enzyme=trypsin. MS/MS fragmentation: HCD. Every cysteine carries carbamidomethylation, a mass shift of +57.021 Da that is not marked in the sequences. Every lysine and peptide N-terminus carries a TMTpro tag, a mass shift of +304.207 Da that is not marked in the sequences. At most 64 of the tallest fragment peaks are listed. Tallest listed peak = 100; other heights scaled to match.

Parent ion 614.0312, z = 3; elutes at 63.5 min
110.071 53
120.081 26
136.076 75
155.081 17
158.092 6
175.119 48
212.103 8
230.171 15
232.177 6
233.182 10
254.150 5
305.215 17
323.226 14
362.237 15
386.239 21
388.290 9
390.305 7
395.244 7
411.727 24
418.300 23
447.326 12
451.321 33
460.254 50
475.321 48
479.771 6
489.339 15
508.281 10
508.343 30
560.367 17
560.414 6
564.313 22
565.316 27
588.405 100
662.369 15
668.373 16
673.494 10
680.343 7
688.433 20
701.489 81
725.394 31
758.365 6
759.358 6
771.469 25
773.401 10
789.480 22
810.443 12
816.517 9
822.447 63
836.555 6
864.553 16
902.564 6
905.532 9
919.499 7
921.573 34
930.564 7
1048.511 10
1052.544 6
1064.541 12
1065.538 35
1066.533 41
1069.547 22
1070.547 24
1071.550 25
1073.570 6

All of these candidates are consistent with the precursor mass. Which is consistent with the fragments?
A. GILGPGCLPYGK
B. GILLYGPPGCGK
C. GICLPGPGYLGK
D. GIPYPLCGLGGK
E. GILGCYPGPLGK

Option B.

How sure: very likely, 90%
Peak annotations: 588.405 = b3 | 701.489 = b4 | 136.076 = Imm-Y | 822.447 = y5 | 460.254 = y6 2+ | 475.321 = b2 | 921.573 = b6 | 451.321 = y1 | 725.394 = y4 | 508.343 = y2 | 411.727 = y5 2+ | 155.081 = internal GP | 305.215 = tag ion | 668.373 = y3 | 864.553 = b5 | 362.237 = b1 | 447.326 = a2 | 673.494 = a4 | 919.499 = y6 | 836.555 = a5 | 560.414 = a3